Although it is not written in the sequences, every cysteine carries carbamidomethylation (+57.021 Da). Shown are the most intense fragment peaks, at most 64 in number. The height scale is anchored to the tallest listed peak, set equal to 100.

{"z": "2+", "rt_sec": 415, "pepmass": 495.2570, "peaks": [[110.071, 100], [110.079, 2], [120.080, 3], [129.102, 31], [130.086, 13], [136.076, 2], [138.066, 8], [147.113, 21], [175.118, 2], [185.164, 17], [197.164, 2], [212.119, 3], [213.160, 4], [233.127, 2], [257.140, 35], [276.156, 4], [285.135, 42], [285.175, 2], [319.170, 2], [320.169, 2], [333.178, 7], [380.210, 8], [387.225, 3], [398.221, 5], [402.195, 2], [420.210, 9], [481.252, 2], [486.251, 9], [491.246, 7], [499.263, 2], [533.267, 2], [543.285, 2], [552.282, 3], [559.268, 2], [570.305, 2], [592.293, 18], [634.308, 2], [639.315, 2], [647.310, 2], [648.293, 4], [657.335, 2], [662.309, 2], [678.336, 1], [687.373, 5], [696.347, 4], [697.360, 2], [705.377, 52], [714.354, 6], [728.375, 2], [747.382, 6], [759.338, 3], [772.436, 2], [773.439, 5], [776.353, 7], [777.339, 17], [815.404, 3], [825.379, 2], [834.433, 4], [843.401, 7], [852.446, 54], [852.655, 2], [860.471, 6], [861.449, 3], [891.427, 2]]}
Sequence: HFLTASGEK
Probability correct: 99%
Modified residues: none
Molecular formula: C44H68N12O14
Theoretical neutral mass: 988.4978 Da
Share of listed intensity explained: 78%
Measured neutral mass: 988.499 Da
Order not shown by the fragments: none
Interpreted peaks: 110.07 [Imm-H], 120.08 [Imm-F], 129.10 [y1-H2O], 130.09 [y1-NH3], 147.11 [y1], 257.14 [a2], 276.16 [y2], 285.14 [b2], 320.17 [b6-H2O++], 333.18 [y3], 380.21 [b3-H2O], 398.22 [b3], 402.20 [y4-H2O], 420.21 [y4], 481.25 [b4-H2O], 486.25 [precursor-H2O++], 491.25 [y5], 499.26 [b4], 570.31 [b5], 592.29 [y6], 657.34 [b6], 687.37 [y7-H2O], 696.35 [b7-H2O], 705.38 [y7], 714.35 [b7], 815.40 [a8], 834.43 [y8-H2O], 843.40 [b8], 852.45 [y8]
Probable second peptide in the scan: VIENDVSGR, 2+, precursor 494.76. Ions: 175.12 [y1], 213.16 [b2], 319.17 [y3], 533.27 [y5], 647.31 [y6], 776.35 [y7]

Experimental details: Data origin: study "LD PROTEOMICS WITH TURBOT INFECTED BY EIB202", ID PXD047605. Species: Scophthalmus maximus. Protease used: trypsin. For these measurements the instrument was Q Exactive HF and fragmentation was done by HCD.